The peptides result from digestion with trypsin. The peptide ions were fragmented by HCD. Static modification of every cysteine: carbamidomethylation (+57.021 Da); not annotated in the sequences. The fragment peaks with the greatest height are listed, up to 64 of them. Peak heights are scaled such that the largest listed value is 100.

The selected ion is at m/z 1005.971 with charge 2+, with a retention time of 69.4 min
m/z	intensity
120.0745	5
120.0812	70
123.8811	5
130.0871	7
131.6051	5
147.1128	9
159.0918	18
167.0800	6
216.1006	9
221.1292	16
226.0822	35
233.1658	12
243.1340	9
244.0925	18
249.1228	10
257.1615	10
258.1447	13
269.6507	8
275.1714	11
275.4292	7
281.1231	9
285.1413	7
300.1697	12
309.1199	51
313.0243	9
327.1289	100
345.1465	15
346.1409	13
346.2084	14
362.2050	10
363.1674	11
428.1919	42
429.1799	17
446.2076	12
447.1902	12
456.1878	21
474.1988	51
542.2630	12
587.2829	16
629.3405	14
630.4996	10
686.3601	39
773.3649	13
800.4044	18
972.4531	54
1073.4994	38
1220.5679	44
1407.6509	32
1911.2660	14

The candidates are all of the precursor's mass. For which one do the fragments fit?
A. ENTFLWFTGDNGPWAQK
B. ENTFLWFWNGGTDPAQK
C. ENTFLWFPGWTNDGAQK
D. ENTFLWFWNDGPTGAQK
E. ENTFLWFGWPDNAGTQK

A, i.e. ENTFLWFTGDNGPWAQK. Matched b and y ions by option: 10 for A, 8 for B, 7 for C, 8 for D and 6 for E.

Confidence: near certain, 99%
Fragment matches:
147.1128: y1
275.1714: y2
346.2084: y3
629.3405: y5
686.3601: y6
800.4044: y7
972.4531: y9
1073.4994: y10
1220.5679: y11
244.0925: b2
130.0871: y1-17
257.1615: y2-18
258.1447: y2-17
226.0822: b2-18
327.1289: b3-18
474.1988: b4-18
587.2829: b5-18
773.3649: b6-18
216.1006: a2
221.1292: TF-28 internal
249.1228: TF internal
300.1697: LW internal
362.2050: TFL internal
363.1674: NTF internal
120.0812: immonium F
159.0918: immonium W